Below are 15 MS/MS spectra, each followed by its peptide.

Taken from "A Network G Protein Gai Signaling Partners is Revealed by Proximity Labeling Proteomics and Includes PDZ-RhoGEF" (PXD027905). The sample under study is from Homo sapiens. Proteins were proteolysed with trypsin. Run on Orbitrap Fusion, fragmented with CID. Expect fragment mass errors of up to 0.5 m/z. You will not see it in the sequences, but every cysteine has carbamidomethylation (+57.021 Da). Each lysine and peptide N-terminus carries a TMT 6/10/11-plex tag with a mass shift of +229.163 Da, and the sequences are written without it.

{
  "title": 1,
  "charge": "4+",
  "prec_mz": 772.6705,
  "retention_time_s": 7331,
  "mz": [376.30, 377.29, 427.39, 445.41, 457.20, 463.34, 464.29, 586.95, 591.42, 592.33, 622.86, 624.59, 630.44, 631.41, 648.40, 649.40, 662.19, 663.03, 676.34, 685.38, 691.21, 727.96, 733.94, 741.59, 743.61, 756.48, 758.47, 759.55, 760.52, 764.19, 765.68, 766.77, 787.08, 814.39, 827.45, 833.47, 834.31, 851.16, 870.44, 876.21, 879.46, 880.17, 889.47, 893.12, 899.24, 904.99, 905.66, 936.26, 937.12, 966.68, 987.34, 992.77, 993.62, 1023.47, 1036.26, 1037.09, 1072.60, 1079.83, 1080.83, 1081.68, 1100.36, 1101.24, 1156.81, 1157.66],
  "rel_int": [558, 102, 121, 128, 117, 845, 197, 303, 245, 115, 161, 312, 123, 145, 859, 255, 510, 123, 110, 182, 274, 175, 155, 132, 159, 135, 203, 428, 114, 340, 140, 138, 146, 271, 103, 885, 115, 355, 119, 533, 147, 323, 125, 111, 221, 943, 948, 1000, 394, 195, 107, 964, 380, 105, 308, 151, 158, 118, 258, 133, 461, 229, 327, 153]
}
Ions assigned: 376.30 [y1+ +K]; 463.34 [y2+ +S]; 591.42 [y3+ +Q]; 648.40 [y4+ +G]; 889.47 [y6+ +LQ]; 743.61 [b11++]; 787.08 [b12++ +S]; 851.16 [b13++ +Q]; 879.46 [b14++ +G]; 936.26 [b15++ +L]; 992.77 [b16++ +L]; 1036.26 [b17++ +S]; 1100.36 [b18++ +Q]; 1156.81 [b19++ +L]; 630.44 [y4-H2O+]; 631.41 [y4-NH3+]; 758.47 [y12++ or y5-H2O+]; 377.29 [y1+ M+1]; 464.29 [y2+ M+1]; 592.33 [y3+ M+1]; 649.40 [y4+ M+1]
First choice: SQGLSQLYHNQSQGLLSQLQGQSK, 99%
Matched intensity: 41%

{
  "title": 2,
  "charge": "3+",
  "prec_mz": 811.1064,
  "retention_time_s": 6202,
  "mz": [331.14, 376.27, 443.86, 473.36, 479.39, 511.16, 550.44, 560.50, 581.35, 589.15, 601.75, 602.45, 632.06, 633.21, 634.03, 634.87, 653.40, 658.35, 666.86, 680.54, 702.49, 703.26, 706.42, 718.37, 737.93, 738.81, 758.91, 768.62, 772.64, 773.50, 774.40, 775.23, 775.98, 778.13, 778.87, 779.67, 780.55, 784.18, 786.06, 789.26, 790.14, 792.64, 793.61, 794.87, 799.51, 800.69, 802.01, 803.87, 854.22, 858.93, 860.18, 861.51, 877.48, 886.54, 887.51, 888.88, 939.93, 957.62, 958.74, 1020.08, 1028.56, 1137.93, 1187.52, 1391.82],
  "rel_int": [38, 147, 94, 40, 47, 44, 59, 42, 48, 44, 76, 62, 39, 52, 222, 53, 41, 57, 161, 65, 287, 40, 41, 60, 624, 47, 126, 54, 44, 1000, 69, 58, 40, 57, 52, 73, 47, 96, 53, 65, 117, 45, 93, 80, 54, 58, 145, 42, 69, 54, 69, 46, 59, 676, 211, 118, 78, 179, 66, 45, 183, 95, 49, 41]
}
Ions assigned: 376.27 [y1+ +K]; 718.37 [y5+]; 886.54 [y7+ +PA]; 443.86 [y7++]; 957.62 [y8+ +A]; 479.39 [y8++]; 1028.56 [y9+ +A]; 550.44 [y10++ +A]; 800.69 [y15++]; 666.86 [b11++]; 702.49 [b12++ +A]; 737.93 [b13++ +A]; 773.50 [b14++ +A]; 887.51 [y7+ M+1]; 958.74 [y8+ M+1]
First choice: DITATTAQTEAAAAPAGDAVK, 90%
Matched intensity: 55%

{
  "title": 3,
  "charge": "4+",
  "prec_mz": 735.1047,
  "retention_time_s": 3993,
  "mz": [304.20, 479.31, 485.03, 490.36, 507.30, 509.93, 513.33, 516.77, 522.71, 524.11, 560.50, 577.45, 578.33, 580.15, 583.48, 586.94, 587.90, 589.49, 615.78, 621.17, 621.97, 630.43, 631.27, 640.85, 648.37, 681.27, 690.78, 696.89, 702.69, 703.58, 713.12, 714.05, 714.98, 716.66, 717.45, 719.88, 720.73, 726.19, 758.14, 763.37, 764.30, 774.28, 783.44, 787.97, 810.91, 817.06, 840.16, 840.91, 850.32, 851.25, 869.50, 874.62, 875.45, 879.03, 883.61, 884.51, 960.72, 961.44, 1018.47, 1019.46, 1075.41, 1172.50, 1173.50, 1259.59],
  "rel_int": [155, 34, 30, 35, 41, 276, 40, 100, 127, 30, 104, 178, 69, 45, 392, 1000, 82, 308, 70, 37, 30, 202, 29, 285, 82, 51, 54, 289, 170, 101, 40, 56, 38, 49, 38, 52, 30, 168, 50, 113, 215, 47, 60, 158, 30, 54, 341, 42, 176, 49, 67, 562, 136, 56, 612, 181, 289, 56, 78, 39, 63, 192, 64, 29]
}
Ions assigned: 304.20 [y2+ +ER]; 490.36 [y4+ +AD]; 577.45 [y5+ +S]; 648.37 [y6+ +A]; 763.37 [y7+ +D]; 850.32 [y8+ +S]; 1018.47 [y10+ +PA]; 509.93 [y10++]; 1075.41 [y11+ +G]; 1172.50 [y12+ +P]; 586.94 [y12++]; 1259.59 [y13+ +S]; 630.43 [y13++]; 869.50 [b5+]; 783.44 [b12++]; 840.16 [b13++ +L]; 560.50 [b13+++]; 883.61 [b14++ +S]; 589.49 [b14+++]; 960.72 [b16++ +PG]; 640.85 [b16+++]; 696.89 [b18+++ +PA]; 764.30 [b20+++ +SD]; 787.97 [b21+++ +A]; 874.62 [b14-H2O++]; 578.33 [y5+ M+1]; 851.25 [y8+ M+1]; 1019.46 [y10+ M+1]; 1173.50 [y12+ M+1]
First choice: NM[Oxidation]LHQSNAHSSILSPGPASDASADER, 99%
Matched intensity: 70%

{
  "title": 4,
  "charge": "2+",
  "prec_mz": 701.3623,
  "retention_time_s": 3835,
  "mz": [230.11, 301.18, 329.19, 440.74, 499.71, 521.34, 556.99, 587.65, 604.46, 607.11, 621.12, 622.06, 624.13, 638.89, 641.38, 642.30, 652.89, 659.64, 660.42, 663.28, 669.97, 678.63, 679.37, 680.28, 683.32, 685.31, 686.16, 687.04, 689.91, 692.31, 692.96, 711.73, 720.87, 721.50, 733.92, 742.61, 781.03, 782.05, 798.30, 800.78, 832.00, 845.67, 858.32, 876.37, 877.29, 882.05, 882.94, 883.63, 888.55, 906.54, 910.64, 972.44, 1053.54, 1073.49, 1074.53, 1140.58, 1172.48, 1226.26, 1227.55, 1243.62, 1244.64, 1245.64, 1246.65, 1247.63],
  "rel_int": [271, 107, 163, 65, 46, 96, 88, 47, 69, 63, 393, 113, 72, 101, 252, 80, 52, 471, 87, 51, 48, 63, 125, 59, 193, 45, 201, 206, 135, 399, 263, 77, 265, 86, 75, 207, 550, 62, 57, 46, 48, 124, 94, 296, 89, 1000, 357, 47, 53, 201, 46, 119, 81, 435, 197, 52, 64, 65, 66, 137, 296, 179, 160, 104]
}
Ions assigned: 624.13 [y5+]; 798.30 [y7+ +SS]; 972.44 [y9+ +SS]; 1073.49 [y10+ +T]; 329.19 [b1+ +V]; 604.46 [b4+ +TSS]; 906.54 [b7+ +SSQ]; 1053.54 [b8+ +F]; 1140.58 [b9+ +S]; 1227.55 [b10+ +S]; 888.55 [b7-H2O+]; 301.18 [a1+]; 692.31 [prec-H2O++]; 1074.53 [y10+ M+1]
First choice: VTSSSSQFSSR, 99%
Matched intensity: 20%

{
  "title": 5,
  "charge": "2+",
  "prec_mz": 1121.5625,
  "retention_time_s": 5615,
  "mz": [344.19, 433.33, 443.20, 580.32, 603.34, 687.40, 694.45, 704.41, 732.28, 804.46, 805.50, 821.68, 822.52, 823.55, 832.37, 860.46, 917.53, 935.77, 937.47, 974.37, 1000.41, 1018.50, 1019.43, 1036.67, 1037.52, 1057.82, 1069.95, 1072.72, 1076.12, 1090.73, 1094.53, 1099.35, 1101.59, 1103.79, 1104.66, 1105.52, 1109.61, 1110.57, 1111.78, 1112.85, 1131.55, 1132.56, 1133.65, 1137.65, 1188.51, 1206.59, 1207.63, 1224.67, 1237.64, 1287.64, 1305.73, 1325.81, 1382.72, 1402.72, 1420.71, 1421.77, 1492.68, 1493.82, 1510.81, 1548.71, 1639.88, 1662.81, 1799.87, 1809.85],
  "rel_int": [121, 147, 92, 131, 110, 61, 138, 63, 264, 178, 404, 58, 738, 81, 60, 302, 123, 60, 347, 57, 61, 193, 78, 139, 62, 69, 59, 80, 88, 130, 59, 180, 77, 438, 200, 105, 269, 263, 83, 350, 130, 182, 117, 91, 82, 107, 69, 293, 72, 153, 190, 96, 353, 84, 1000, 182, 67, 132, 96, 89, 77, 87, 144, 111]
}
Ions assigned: 433.33 [y2+ +GK]; 580.32 [y3+ +F]; 694.45 [y4+ +N]; 822.52 [y5+ +Q]; 937.47 [y6+ +D]; 1036.67 [y7+ +V]; 1137.65 [y8+ +T]; 1224.67 [y9+ +S]; 1325.81 [y10+ +T]; 1382.72 [y11+ +G]; 1510.81 [y12+ +Q]; 1639.88 [y13+ +E]; 1799.87 [y14+ +C]; 344.19 [b1+ +N]; 443.20 [b2+ +V]; 603.34 [b3+ +C]; 732.28 [b4+ +E]; 860.46 [b5+ +Q]; 917.53 [b6+ +G]; 1018.50 [b7+ +T]; 1206.59 [b9+ +ST]; 1305.73 [b10+ +V]; 1420.71 [b11+ +D]; 1548.71 [b12+ +Q]; 1662.81 [b13+ +N]; 1809.85 [b14+ +F]; 804.46 [y5-H2O+]; 805.50 [y5-NH3+]; 1492.68 [y12-H2O+]; 1493.82 [y12-NH3+]; 1000.41 [b7-H2O+]; 1188.51 [b9-H2O+]; 1287.64 [b10-H2O+]; 1402.72 [b11-H2O+]; 704.41 [a4+]; 832.37 [a5+]; 1112.85 [prec-H2O++]; 823.55 [y5+ M+1]; 1019.43 [b7+ M+1]; 1037.52 [y7+ M+1]; 1421.77 [b11+ M+1]
First choice: NVCEQGTSTVDQNFGK, 99%
Matched intensity: 72%

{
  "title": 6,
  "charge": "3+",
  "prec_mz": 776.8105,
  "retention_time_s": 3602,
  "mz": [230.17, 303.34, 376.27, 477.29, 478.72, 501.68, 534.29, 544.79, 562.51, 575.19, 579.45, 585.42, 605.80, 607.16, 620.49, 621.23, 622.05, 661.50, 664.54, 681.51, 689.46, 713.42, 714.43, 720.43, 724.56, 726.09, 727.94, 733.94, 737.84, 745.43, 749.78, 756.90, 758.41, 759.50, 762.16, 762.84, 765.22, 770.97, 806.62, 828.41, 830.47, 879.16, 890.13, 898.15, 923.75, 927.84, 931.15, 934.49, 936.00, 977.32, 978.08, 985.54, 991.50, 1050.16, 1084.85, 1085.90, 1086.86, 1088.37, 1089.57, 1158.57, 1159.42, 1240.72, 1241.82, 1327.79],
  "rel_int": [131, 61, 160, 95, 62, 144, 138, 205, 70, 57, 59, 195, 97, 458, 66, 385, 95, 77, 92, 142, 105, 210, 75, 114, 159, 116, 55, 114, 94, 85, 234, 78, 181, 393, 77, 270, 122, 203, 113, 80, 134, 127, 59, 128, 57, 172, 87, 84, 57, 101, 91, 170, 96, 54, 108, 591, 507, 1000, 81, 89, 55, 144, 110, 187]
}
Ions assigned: 376.27 [y1+ +K]; 477.29 [y2+ +T]; 534.29 [y3+ +G]; 806.62 [y6+ +GNT]; 934.49 [y8+ +GA]; 991.50 [y9+ +G]; 1088.37 [y10+ +P]; 544.79 [y10++]; 1327.79 [y13+ +PAA]; 664.54 [y13++]; 562.51 [y14+++ +K]; 501.68 [b3++ +KGK]; 585.42 [b5++ +PA]; 1240.72 [b6+ +A]; 621.23 [b6++]; 762.16 [b10++]; 898.15 [b13++ +GNT]; 977.32 [b15++ +GT]; 770.97 [prec-H2O+++]; 1089.57 [y10+ M+1]; 1241.82 [b6+ M+1]
First choice: KGKPAAPGGAGNTGTK, 99%
Matched intensity: 38%

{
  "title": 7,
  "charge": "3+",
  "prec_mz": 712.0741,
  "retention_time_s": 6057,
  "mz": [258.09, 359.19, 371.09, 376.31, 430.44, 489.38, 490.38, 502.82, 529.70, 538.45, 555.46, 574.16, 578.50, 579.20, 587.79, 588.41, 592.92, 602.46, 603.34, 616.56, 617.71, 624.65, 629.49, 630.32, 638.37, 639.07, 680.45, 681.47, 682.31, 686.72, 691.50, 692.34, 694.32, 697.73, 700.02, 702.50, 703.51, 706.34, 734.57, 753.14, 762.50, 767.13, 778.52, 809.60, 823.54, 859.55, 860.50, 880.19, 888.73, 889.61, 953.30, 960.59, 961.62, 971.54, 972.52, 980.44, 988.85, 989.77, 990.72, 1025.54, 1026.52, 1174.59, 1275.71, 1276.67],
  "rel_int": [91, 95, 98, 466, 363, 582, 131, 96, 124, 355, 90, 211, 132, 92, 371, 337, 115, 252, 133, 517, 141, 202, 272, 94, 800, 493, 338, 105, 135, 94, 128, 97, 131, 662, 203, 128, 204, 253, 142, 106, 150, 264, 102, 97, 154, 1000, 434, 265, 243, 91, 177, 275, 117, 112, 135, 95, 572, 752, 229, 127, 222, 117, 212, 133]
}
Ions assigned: 376.31 [y1+ +K]; 489.38 [y2+ +L]; 602.46 [y3+ +I]; 762.50 [y4+ +C]; 859.55 [y5+ +P]; 430.44 [y5++]; 960.59 [y6+ +T]; 888.73 [y13++]; 592.92 [y13+++]; 359.19 [b1+ +E]; 502.82 [b6++]; 538.45 [b7++ +A]; 1174.59 [b8+ +V]; 587.79 [b8++]; 1275.71 [b9+ +T]; 638.37 [b9++]; 767.13 [b11++ +PC]; 823.54 [b12++ +I]; 629.49 [b9-H2O++]; 588.41 [a3+]; 706.34 [prec-H2O+++]; 490.38 [y2+ M+1]; 603.34 [y3+ M+1]; 860.50 [y5+ M+1]; 961.62 [y6+ M+1]; 1276.67 [b9+ M+1]
First choice: ETRPYQAVTPCILK, 99%
Matched intensity: 50%

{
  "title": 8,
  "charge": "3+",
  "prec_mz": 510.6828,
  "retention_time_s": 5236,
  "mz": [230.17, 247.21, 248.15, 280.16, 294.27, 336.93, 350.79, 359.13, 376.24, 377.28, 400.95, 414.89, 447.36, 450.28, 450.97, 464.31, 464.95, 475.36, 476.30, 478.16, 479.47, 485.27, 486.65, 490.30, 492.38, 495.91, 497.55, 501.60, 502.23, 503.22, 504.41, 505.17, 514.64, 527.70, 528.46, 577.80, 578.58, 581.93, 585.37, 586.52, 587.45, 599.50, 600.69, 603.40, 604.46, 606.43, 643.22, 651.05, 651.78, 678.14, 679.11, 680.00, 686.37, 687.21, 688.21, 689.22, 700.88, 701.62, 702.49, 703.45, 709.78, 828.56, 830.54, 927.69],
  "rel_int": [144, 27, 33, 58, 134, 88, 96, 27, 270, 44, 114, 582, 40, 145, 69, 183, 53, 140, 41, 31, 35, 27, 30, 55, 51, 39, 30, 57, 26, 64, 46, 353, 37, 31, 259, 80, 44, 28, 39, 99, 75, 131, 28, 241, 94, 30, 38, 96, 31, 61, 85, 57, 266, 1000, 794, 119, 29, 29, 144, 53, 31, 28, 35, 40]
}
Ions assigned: 376.24 [y1+ +K]; 475.36 [y2+ +V]; 603.40 [y3+ +Q]; 702.49 [y4+ +V]; 830.54 [y5+ +Q]; 294.27 [b1++ +K]; 350.79 [b2++ +L]; 828.56 [b3+ +Q]; 414.89 [b3++]; 927.69 [b4+ +V]; 464.31 [b4++]; 528.46 [b5++ +Q]; 577.80 [b6++ +V]; 585.37 [y3-H2O+]; 377.28 [y1+ M+1]; 476.30 [y2+ M+1]; 604.46 [y3+ M+1]; 703.45 [y4+ M+1]
First choice: KLQVQVK, 99%
Matched intensity: 34%

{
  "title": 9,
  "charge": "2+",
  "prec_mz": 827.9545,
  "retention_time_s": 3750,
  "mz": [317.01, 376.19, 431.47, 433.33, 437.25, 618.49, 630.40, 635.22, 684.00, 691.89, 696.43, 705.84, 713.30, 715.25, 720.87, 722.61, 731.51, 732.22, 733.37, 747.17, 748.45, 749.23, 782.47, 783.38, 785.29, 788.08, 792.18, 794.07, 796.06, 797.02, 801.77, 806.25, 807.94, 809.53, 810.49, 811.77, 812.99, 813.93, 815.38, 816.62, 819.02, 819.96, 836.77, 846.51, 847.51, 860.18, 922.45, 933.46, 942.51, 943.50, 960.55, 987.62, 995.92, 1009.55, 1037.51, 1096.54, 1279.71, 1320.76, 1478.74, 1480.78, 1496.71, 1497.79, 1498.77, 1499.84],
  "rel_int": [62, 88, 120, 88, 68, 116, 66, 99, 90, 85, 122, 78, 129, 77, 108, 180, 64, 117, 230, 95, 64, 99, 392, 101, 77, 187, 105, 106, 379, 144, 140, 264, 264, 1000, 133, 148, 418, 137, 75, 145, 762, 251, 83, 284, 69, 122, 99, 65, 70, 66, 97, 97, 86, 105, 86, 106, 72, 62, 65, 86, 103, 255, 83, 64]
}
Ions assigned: 376.19 [y1+ +K]; 433.33 [y2+ +G]; 635.22 [y4+ +TT]; 722.61 [y5+ +S]; 809.53 [y6+ +S]; 922.45 [y7+ +I]; 1009.55 [y8+ +S]; 1096.54 [y9+ +S]; 317.01 [b1+ +S]; 733.37 [b5+]; 846.51 [b6+ +I]; 933.46 [b7+ +S]; 1279.71 [b11+]; 1320.76 [y11-H2O+]; 715.25 [b5-H2O+]; 618.49 [a4+ or y4-NH3+]; 819.02 [prec-H2O++]; 810.49 [y6+ M+1]; 847.51 [b6+ M+1]
First choice: SQNSSISSTTGK, 99%
Matched intensity: 38%

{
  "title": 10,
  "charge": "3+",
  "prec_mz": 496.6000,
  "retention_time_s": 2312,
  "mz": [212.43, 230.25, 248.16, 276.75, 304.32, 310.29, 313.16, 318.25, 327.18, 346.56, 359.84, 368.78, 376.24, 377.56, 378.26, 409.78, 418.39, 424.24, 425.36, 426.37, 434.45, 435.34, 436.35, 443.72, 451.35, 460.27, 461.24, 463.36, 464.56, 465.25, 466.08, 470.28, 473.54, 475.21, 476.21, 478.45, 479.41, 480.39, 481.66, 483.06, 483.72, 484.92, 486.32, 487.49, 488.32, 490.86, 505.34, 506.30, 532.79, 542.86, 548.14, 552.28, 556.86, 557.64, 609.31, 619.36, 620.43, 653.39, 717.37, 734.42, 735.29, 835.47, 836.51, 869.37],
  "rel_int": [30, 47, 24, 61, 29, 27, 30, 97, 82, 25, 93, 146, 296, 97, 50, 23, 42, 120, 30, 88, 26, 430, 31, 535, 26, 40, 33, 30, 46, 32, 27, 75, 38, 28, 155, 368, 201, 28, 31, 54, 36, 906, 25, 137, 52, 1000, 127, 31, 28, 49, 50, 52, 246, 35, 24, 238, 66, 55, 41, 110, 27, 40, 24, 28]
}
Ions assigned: 376.24 [y1+ +K]; 505.34 [y2+ +E]; 619.36 [y3+ +N]; 734.42 [y4+ +D]; 835.47 [y5+ +T]; 418.39 [y5++]; 532.79 [y8++ +AGT]; 424.24 [b2+ +GH]; 552.28 [b4+ +AG]; 653.39 [b5+ +T]; 327.18 [b5++]; 377.56 [b6++ +T]; 869.37 [b7+ +D]; 435.34 [b7++]; 556.86 [b9++ +NE]; 717.37 [y4-NH3+]; 318.25 [b5-H2O++]; 368.78 [b6-H2O++]; 426.37 [b7-H2O++]; 490.86 [prec-H2O+++]; 425.36 [b2+ M+1]; 506.30 [y2+ M+1]; 620.43 [y3+ M+1]; 735.29 [y4+ M+1]; 836.51 [y5+ M+1]
First choice: GHAGTTDNEK, 99%
Matched intensity: 50%

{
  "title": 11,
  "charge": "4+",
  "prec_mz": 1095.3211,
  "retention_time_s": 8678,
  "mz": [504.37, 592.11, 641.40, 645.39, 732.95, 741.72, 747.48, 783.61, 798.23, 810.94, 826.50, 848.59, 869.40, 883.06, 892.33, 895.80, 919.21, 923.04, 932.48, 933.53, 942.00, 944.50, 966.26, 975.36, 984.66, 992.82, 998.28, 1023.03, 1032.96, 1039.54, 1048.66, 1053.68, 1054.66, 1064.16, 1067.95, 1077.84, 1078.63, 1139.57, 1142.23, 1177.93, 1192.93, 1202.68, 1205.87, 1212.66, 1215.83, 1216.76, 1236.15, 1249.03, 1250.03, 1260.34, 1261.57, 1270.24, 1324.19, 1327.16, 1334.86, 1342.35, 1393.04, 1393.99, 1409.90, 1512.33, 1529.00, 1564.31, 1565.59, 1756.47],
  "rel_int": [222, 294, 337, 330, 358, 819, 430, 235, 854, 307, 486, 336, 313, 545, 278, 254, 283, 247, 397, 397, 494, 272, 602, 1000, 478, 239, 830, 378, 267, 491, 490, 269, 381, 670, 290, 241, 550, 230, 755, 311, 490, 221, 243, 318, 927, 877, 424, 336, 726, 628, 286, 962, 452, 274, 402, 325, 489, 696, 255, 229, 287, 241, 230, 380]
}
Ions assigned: 645.39 [y6+]; 869.40 [y8+ +SH]; 984.66 [y9+ +D]; 975.36 [y18++]; 1048.66 [y19++ +F]; 1192.93 [y21++ +CQ]; 1249.03 [y22++ +L]; 1342.35 [y24++ +SV]; 1393.04 [y25++ +T]; 1177.93 [y32+++]; 741.72 [b9++]; 798.23 [b10++ +I]; 848.59 [b11++ +T]; 892.33 [b12++ +S]; 998.28 [b14++ +VL]; 1142.23 [b16++ +CQ]; 1215.83 [b17++ +F]
First choice: KEMAQYASNITSVLCQFPSQQIANILDSHAATLNR, 90%
Matched intensity: 34%

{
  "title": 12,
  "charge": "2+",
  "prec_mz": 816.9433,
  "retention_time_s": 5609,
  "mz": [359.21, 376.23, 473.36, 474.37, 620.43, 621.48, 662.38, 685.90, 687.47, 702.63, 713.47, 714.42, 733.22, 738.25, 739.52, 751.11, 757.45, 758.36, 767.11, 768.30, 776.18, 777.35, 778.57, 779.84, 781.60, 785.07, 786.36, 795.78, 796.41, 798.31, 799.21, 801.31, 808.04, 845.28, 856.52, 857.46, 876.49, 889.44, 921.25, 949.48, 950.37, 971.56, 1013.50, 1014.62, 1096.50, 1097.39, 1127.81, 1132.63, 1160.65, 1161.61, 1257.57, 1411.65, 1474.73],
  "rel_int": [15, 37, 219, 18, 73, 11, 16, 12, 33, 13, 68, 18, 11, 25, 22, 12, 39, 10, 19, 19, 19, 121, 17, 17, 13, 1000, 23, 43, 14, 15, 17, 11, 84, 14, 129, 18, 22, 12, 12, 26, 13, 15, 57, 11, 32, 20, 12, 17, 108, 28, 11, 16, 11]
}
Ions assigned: 376.23 [y1+ +K]; 473.36 [y2+ +P]; 620.43 [y3+ +F]; 757.45 [y4+ +H]; 856.52 [y5+ +V]; 777.35 [b5+]; 876.49 [b6+ +V]; 1013.50 [b7+ +H]; 1160.65 [b8+ +F]; 739.52 [y4-H2O+]; 808.04 [prec-H2O++]; 474.37 [y2+ M+1]; 621.48 [y3+ M+1]; 758.36 [y4+ M+1]; 857.46 [y5+ M+1]; 1014.62 [b7+ M+1]; 1161.61 [b8+ M+1]
First choice: EM[Oxidation]GVDVHFPK, 99%
Matched intensity: 38%

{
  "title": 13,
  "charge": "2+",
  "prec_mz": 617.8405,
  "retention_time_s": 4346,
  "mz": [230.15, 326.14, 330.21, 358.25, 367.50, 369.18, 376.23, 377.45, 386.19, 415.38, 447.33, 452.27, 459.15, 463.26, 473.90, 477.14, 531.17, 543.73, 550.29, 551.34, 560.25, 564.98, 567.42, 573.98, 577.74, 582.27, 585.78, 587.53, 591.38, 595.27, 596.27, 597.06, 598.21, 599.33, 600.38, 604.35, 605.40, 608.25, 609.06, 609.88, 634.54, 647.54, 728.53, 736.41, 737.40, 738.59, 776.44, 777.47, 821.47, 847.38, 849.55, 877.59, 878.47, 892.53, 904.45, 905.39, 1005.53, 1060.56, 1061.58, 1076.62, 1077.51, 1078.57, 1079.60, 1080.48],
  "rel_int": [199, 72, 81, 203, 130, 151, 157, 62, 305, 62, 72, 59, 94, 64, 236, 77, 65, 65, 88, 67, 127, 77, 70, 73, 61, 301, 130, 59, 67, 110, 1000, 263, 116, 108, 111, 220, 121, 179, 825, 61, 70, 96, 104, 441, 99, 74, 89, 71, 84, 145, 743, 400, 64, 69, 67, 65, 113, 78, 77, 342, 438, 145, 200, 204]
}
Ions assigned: 386.19 [y4+]; 776.44 [y7+ +YNI]; 877.59 [y8+ +T]; 358.25 [b1+ +Q]; 459.15 [b2+ +T]; 736.41 [b4+ +YN]; 849.55 [b5+ +I]; 1060.56 [b8+ +PGG]; 369.18 [y4-NH3+]; 604.35 [b3-H2O+]; 330.21 [a1+]; 821.47 [a5+]; 609.06 [prec-H2O++]; 737.40 [b4+ M+1]; 878.47 [y8+ M+1]
First choice: QTYNIPGGR, 95%
Matched intensity: 36%

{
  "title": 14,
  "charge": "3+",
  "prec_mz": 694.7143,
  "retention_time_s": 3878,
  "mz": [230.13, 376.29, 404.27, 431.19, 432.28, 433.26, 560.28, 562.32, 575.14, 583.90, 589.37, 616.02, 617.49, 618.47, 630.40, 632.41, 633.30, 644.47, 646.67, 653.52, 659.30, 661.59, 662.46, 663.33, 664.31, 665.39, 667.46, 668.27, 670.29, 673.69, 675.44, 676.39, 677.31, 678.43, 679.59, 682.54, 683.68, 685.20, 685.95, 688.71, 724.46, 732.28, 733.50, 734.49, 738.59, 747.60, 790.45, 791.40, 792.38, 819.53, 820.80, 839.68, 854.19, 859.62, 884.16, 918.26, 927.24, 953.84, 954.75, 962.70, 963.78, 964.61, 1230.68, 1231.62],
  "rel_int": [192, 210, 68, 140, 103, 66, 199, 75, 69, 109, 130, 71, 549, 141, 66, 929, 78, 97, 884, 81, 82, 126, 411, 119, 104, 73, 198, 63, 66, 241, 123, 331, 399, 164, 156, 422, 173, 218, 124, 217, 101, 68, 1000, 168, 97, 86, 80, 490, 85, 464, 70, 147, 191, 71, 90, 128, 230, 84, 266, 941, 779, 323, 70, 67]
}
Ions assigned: 376.29 [y1+ +K]; 617.49 [y3+ +LQ]; 819.53 [y5+ +SD]; 646.67 [y7++ +KD]; 747.60 [y9++ +SD]; 404.27 [b2+ +SS]; 589.37 [b4+ +NA]; 676.39 [b5+ +S]; 791.40 [b6+ +D]; 575.14 [b7++ +K]; 632.41 [b8++ +D]; 733.50 [b10++ +SD]; 854.19 [b12++ +LQ]; 738.59 [y9-H2O++]; 659.30 [b5-NH3+]; 724.46 [b10-H2O++]; 688.71 [prec-H2O+++]; 618.47 [y3+ M+1]; 792.38 [b6+ M+1]
First choice: SSNASDKDSDLQK, 99%
Matched intensity: 43%

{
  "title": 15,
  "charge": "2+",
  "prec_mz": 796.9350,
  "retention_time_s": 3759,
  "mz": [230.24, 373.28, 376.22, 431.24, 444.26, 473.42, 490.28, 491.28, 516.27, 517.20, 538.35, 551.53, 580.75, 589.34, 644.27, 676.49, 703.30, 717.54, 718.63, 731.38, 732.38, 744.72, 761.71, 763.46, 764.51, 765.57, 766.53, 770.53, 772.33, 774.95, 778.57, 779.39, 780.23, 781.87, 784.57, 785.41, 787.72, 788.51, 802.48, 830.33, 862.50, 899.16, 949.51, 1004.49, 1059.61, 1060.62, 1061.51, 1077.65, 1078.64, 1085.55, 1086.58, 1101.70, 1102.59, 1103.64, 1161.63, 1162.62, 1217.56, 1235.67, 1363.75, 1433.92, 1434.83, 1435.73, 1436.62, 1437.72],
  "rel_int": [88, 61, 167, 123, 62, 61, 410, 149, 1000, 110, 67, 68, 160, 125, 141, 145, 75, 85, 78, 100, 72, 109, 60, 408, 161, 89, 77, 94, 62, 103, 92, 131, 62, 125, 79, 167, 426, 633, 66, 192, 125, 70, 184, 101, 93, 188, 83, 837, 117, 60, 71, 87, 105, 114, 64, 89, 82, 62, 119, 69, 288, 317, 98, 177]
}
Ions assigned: 376.22 [y1+ +K]; 490.28 [y2+ +N]; 589.34 [y3+ +V]; 676.49 [y4+ +S]; 763.46 [y5+ +S]; 862.50 [y6+ +V]; 949.51 [y7+ +S]; 1077.65 [y8+ +Q]; 516.27 [b3+ +GND]; 644.27 [b4+ +Q]; 731.38 [b5+ +S]; 830.33 [b6+ +V]; 1004.49 [b8+ +SS]; 1103.64 [b9+ +V]; 1217.56 [b10+ +N]; 1059.61 [y8-H2O+]; 1060.62 [y8-NH3+]; 1085.55 [b9-H2O+]; 1086.58 [b9-NH3+]; 703.30 [a5+]; 802.48 [a6+]; 787.72 [prec-H2O++]; 491.28 [y2+ M+1]; 517.20 [b3+ M+1]; 764.51 [y5+ M+1]; 1061.51 [y8-NH3+ M+1]; 1078.64 [y8+ M+1]
First choice: GNDQSVSSVNK, 99%
Matched intensity: 57%